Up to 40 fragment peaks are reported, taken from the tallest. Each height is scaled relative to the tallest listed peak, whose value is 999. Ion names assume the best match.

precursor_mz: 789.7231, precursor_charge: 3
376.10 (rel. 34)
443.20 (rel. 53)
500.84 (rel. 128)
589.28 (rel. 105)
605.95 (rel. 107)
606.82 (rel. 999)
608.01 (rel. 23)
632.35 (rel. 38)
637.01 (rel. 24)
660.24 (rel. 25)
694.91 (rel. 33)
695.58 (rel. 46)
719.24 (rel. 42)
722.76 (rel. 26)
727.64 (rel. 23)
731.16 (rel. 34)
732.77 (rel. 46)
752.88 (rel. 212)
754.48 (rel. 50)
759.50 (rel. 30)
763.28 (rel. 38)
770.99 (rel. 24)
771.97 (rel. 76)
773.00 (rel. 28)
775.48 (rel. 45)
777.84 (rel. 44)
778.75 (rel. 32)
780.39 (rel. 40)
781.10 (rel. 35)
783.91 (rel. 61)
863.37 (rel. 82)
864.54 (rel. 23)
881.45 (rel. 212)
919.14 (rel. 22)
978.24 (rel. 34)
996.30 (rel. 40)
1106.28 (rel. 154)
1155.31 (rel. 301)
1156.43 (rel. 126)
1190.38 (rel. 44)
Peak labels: 376.10: y1 | 605.95: b3 | 606.82: y8²⁺ | 719.24: b4 | 752.88: b11²⁺ | 863.37: y5 | 864.54: y5 isotope | 881.45: y13²⁺ | 996.30: b15²⁺ | 1155.31: b8 | 1156.43: b8 isotope
Interpretation: (+229.16)-TC(+57.02)DISFSDPDDLLNFK(+229.16), carrying a sodium ion in place of a proton (+21.982 Da) at an undetermined site (probable)
From protein: NEDD8-conjugating enzyme Ubc12 (Ube2m, P61082) | Neutral mass: 2366.147 Da

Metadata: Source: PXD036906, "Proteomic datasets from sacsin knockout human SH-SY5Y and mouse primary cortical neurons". The specimen is from Mus musculus. Proteolysis: trypsin. The experiment used CID for fragmentation. Expect fragment mass errors of up to 0.5 m/z.